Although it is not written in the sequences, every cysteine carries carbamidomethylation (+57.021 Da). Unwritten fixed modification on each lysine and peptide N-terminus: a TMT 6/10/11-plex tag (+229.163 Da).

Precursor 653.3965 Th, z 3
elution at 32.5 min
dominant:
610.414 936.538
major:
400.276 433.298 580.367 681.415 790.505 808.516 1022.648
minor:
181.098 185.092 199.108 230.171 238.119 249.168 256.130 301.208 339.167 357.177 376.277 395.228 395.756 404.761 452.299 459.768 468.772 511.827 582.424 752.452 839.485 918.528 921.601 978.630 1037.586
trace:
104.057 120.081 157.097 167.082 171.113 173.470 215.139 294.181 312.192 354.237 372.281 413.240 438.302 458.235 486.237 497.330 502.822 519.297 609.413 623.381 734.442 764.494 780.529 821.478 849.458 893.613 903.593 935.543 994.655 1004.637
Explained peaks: y_1 = 376.277, y_2 = 433.298, y_3 = 580.367, y_4 = 681.415, y_5 = 752.452, y_6 = 839.485, y_7 = 936.538, y_7++ = 468.772, y_8 = 1037.586, y_8++ = 519.297, b_1 = 301.208, b_2 = 400.276, b_3 = 497.330, b_4 = 610.414, b_6 = 808.516, b_7 = 921.601, b_8 = 1022.648, y_5-H2O = 734.442, y_6-H2O = 821.478, y_7-H2O = 918.528, y_7-H2O++ = 459.768, b_6-H2O = 790.505, b_7-H2O = 903.593, b_8-H2O = 1004.637, a_2 = 372.281, a_8 = 994.655, int. PS-CO = 157.097, int. PS-H2O = 167.082, int. PT-CO = 171.113, int. PT-H2O = 181.098, int. PS = 185.092, int. PT = 199.108, int. TL = 215.139, int. PSA-H2O = 238.119, int. PSA = 256.130, int. LPT-H2O = 294.181, int. LPT = 312.192, int. TPSA = 357.177, int. PTLT = 413.240, int. PLPTLT = 623.381, Imm-F = 120.081, tag ion = 230.171
Candidates, best first:
#1 AVPLPTLTPSATFGK, probability 99%
Modified residues: only the fixed ones; Precursor mass error: +1.2 ppm; Intensity explained: 86%; Backbone bonds with an ion: 13 of 14; Precursor neutral mass: 1957.168 Da

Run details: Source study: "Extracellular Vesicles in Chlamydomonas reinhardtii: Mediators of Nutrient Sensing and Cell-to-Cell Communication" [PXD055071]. The biological material was derived from Chlamydomonas reinhardtii. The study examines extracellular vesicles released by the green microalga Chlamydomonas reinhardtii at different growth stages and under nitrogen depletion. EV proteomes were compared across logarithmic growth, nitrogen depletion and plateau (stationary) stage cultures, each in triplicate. Recorded for this sample: material: extracellular vesicles from culture medium. The proteins had been digested by trypsin. Instrument used: Orbitrap Fusion. Fragmentation used: HCD.